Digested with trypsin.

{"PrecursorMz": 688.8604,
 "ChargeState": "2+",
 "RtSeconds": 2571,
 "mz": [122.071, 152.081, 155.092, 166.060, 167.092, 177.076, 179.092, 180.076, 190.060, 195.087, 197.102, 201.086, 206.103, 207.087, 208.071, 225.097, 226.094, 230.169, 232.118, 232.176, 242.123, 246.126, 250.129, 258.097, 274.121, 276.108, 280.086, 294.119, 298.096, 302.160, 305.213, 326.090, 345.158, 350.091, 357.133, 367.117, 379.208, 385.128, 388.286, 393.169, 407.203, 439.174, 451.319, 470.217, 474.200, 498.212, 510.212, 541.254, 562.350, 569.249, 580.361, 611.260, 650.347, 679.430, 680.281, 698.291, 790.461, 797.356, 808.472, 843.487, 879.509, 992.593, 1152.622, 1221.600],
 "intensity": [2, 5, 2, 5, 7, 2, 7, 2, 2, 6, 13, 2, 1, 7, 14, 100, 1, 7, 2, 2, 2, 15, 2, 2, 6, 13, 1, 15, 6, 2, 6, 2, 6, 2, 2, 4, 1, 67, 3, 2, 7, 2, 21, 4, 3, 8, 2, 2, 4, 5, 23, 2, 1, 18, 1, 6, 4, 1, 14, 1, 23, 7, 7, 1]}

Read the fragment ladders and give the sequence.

Given a precursor m/z of 688.8604 and a charge of 2+, the neutral mass equals 1375.706 Da.

y fragments, read from the C-terminus, starting with one water and one proton (19.018):
y1 451.319: +432.301 = K(+304.21)
y2 580.361: +129.042 = E
y3 679.430: +99.069 = V
y4 808.472: +129.042 = E
y5 879.509: +71.037 = A
y6 992.593: +113.084 = L/I
y7 1152.622: +160.029 = C(+57.02)
Spacing between the final y ion and MH+: 224.09 = a gap, perhaps H + S

Take a proton (1.007) as the start and read the b series from the N-terminus:
b2 225.097: +224.090 = a gap, perhaps H + S
b3 385.128: +160.031 = C(+57.02)
b4 498.212: +113.084 = L/I
b5 569.249: +71.037 = A
b6 698.291: +129.042 = E
b7 797.356: +99.065 = V
From the last b ion up to MH+ less water: 561.35 = a gap, perhaps E + K(+304.21)

So far the sequence reads {224.090}C(cam)LAEVEK(tmtpro), with masses in place of the unread parts. Leu and Ile weigh the same, so both are written L.

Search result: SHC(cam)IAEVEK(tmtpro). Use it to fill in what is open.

The gap of 224.090 is SH, calculated 224.091.
Calculated mass 1375.709 Da; observed 1375.706 Da.

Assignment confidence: 99%
Ion assignments:
y1 451.319
y2 580.361
y3 679.430
y4 808.472
y5 879.509
y6 992.593
y7 1152.622
b2 225.097
b3 385.128
b4 498.212
b5 569.249
b6 698.291
b7 797.356
y2-H2O 562.350
y4-H2O 790.461
b2-H2O 207.087
b3-H2O 367.117
b6-H2O 680.281
a2 197.102
a3 357.133
a4 470.217
a5 541.254
int(AE) 201.086
int(C(cam)I-CO) 246.126
int(C(cam)I) 274.121
int(HC(cam)) 298.096
int(C(cam)IA) 345.158
int(C(cam)IAE) 474.200
cleaved tag 305.213